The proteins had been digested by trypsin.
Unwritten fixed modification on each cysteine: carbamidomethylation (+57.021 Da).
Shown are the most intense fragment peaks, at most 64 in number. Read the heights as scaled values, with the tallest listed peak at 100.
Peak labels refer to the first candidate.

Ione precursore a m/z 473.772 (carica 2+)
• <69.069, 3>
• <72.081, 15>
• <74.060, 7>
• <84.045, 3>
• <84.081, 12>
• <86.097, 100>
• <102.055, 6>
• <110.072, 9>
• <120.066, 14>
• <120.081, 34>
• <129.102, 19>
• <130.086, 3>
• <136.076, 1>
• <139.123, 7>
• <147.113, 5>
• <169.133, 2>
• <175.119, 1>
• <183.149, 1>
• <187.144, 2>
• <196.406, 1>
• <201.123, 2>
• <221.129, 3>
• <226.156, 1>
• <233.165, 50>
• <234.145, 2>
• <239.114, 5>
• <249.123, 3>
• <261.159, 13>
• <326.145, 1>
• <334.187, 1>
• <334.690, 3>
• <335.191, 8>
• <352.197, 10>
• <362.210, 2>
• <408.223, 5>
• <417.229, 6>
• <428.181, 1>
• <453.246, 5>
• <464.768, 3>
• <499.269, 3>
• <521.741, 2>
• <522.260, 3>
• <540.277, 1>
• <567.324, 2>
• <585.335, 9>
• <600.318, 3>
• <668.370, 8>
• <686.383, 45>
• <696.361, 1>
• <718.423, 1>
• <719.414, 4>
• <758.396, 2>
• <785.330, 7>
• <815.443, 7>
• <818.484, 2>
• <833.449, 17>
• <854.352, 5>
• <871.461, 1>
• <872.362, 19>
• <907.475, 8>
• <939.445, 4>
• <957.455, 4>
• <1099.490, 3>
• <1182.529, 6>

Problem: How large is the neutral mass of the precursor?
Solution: Neutral mass: 945.529 Da; formula: (m/z − 1.00728) × 2.

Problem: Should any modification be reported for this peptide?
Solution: No, none.

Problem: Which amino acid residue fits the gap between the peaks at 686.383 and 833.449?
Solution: Gap: 147.066 | Match: phenylalanine (F) | Residue mass: 147.068

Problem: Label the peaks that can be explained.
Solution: 147.113 [y1 +K] | 234.145 [y2 +S] | 335.191 [y3 +T] | 585.335 [y5 +LH] | 686.383 [y6 +T] | 833.449 [y7 +F] | 417.229 [y7++] | 261.159 [b2 +IF] | 362.210 [b3 +T] | 129.102 [y1-H2O] | 130.086 [y1-NH3] | 567.324 [y5-H2O] | 668.370 [y6-H2O] | 334.690 [y6-H2O++] | 815.443 [y7-H2O] | 408.223 [y7-H2O++] | 233.165 [a2] | 464.768 [prec-H2O++] | 221.129 [FT-CO internal] | 239.114 [HT internal] | 249.123 [FT internal] | 326.145 [HTS internal] | 334.187 [TLH-H2O internal] | 352.197 [TLH internal] | 453.246 [TLHT internal] | 499.269 [FTLH internal] | 74.060 [T immonium] | 84.081 [K-NH3 immonium] | 86.097 [L/I immonium] | 110.072 [H immonium] | 120.081 [F immonium]

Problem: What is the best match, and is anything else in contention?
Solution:
  IFTLHTSK (prob. 99%)

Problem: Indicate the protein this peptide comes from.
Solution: 26S proteasome regulatory subunit 4 homolog (SMACR_03926, A0A8S8ZW13), residues 383 to 390.

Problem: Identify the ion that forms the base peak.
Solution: Identity of m/z 86.097: L/I immonium - the immonium ion of leucine or isoleucine.